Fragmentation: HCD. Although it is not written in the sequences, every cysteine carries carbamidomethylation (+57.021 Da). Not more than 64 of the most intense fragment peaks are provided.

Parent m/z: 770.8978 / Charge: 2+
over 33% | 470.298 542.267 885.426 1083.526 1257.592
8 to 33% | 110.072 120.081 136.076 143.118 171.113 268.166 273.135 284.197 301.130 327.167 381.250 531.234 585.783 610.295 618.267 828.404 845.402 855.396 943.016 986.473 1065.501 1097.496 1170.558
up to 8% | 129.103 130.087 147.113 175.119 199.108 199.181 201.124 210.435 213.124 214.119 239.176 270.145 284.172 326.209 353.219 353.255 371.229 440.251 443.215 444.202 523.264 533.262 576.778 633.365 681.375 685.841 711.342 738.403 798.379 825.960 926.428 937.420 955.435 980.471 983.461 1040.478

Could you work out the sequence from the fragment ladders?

Given a precursor m/z of 770.8978 and a charge of 2+, the neutral mass equals 1539.781 Da.

From the C-terminus, the y series, with water plus one proton (19.018) as its origin:
y1 147.113: +128.095 = K
y2 284.172: +137.059 = H
y3 444.202: +160.030 = C(+57.02)
y4 531.234: +87.032 = S
y5 618.267: +87.033 = S
y7 828.404: +210.137 = a gap (could be L/I + P, in either order)
y8 885.426: +57.022 = G
y9 986.473: +101.047 = T
y10 1083.526: +97.053 = P
y11 1170.558: +87.032 = S
Between the last y ion and the whole peptide (MH+): 370.23 = a gap, left open

b ions: N-terminus first, starting mass one proton (1.007):
b2 171.113: +170.106 = a gap (could be A + V, or G + L/I, in either order)
b3 284.197: +113.084 = L/I
b4 371.229: +87.032 = S

So far the sequence reads [170.106 Da]LSSPTG[210.137 Da]SSCHK, with masses in place of the unread parts. L = Leu or Ile.

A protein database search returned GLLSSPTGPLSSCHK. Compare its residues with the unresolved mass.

170.106: GL, 170.106 by calculation
210.137: PL, 210.137 by calculation
Its calculated mass is 1539.772 Da, and the precursor gives 1539.781.

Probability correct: 99%
Peaks accounted for: 147.113 [y1+]; 284.172 [y2+]; 444.202 [y3+]; 531.234 [y4+]; 618.267 [y5+]; 828.404 [y7+]; 885.426 [y8+]; 443.215 [y8++]; 986.473 [y9+]; 1083.526 [y10+]; 542.267 [y10++]; 1170.558 [y11+]; 585.783 [y11++]; 685.841 [y13++]; 171.113 [b2+]; 284.197 [b3+]; 371.229 [b4+]; 129.103 [y1-H2O+]; 130.087 [y1-NH3+]; 533.262 [y10-H2O++]; 576.778 [y11-H2O++]; 353.219 [b4-H2O+]; 440.251 [b5-H2O+]; 143.118 [a2+]; 199.108 [internal PT]; 201.124 [internal LS]; 268.166 [internal GPL]; 110.072 [immonium H]